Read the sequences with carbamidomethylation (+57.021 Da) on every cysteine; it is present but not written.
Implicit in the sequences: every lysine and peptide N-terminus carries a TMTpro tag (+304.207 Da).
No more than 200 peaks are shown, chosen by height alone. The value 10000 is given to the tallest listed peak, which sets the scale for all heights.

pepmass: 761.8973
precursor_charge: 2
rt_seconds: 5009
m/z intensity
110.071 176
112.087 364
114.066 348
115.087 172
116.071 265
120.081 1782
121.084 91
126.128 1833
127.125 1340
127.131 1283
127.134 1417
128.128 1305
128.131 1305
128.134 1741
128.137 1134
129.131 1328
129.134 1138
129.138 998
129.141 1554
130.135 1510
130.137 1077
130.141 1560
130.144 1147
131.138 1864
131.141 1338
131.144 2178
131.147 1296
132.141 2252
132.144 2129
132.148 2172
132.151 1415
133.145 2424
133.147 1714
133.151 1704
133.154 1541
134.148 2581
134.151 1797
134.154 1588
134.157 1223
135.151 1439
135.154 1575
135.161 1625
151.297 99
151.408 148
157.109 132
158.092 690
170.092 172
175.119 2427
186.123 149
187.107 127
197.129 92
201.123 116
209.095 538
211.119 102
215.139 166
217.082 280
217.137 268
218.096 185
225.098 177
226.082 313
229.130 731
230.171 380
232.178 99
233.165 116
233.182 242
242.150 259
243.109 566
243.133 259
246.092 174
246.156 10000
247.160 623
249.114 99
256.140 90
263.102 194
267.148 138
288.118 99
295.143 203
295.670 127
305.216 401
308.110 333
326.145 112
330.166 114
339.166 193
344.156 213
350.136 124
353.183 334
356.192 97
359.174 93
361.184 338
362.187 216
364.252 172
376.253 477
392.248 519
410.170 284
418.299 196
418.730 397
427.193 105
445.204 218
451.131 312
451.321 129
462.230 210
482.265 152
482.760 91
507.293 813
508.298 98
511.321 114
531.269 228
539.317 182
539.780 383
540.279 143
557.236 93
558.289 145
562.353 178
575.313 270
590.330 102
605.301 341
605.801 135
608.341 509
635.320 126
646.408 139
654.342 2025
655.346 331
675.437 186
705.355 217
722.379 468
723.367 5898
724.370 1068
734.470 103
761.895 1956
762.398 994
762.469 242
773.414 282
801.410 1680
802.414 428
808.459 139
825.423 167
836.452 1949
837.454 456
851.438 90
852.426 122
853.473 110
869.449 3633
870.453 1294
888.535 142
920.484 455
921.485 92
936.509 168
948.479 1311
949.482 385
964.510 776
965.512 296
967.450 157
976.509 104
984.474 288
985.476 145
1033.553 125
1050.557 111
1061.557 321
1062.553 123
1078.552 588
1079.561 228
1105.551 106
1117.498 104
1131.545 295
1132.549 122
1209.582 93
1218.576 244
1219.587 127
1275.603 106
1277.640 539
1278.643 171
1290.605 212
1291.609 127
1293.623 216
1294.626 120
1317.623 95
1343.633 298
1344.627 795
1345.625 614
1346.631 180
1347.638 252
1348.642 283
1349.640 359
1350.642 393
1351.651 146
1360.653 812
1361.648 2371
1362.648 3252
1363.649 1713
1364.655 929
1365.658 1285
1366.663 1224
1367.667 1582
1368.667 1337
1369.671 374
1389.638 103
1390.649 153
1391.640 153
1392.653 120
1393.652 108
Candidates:
* SFDFFLTDAR, probability 99%
Modified residues: only the fixed ones
Molecular formula: C65[13C]7H104N14[15N]2O20
Theoretical neutral mass: 1521.7788 Da
Mass error: +0.8 ppm
Explained intensity: 68%
Backbone bonds with an ion: 9 of 9
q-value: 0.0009
Protein: Ribosomal L1 domain-containing protein 1 (RSL1D1, O76021)
Species: Homo sapiens
Measured neutral mass: 1521.780 Da
Stretches of unproven order: none
Assignments: imm. R-NH3 = 112.087; imm. F = 120.081; imm. F isotope = 121.084; reporter = 126.128; reporter = 127.125; reporter = 127.131; reporter = 127.134; reporter = 128.128; reporter = 128.131; reporter = 128.134; reporter = 128.137; reporter = 129.131; reporter = 129.134; reporter = 129.138; reporter = 129.141; reporter = 130.135; reporter = 130.137; reporter = 130.141; reporter = 130.144; reporter = 131.138; reporter = 131.141; reporter = 131.144; reporter = 131.147; reporter = 132.141; reporter = 132.144; reporter = 132.148; reporter = 132.151; reporter = 133.145; reporter = 133.147; reporter = 133.151; reporter = 133.154; reporter = 134.148; reporter = 134.151; reporter = 134.154; reporter = 134.157; reporter = 135.151; reporter = 135.154; reporter = 135.161; y1-H2O = 157.109; y1-NH3 = 158.092; y1 = 175.119; internal-LT-H2O = 197.129; internal-LT = 215.139; internal-TD = 217.082; y2-NH3 = 229.130; y2 = 246.156; y2 isotope = 247.160; internal-FD = 263.102; internal-FF-CO = 267.148; internal-TDA = 288.118; internal-FF = 295.143; whole tag = 305.216; internal-LTD = 330.166; y3-NH3 = 344.156; y6-NH3 2+ = 353.183; y3 = 361.184; a1 = 364.252; b1 = 392.248; internal-FDF = 410.170; y4-NH3 = 445.204; y4 = 462.230; a2 = 511.321; b2 = 539.317; internal-FDFF = 557.236; y5-NH3 = 558.289; y5 = 575.313; b3 = 654.342; b3 isotope = 655.346; y6-NH3 = 705.355; y6 = 722.379; precursor 2+ = 761.895; precursor 2+ isotope = 762.398; a4 = 773.414; b4 = 801.410; b4 isotope = 802.414; y7-H2O = 851.438; y7-NH3 = 852.426; y7 = 869.449; y7 isotope = 870.453; a5 = 920.484; a5 isotope = 921.485; b5 = 948.479; b5 isotope = 949.482; y8-NH3 = 967.450; y8 = 984.474; y8 isotope = 985.476; b6 = 1061.557; b6 isotope = 1062.553; y9 = 1131.545; y9 isotope = 1132.549; b8 = 1277.640; b8 isotope = 1278.643

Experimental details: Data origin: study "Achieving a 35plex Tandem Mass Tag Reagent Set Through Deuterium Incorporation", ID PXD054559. Sample from Homo sapiens. Enzyme: trypsin. The spectra were recorded with HCD fragmentation.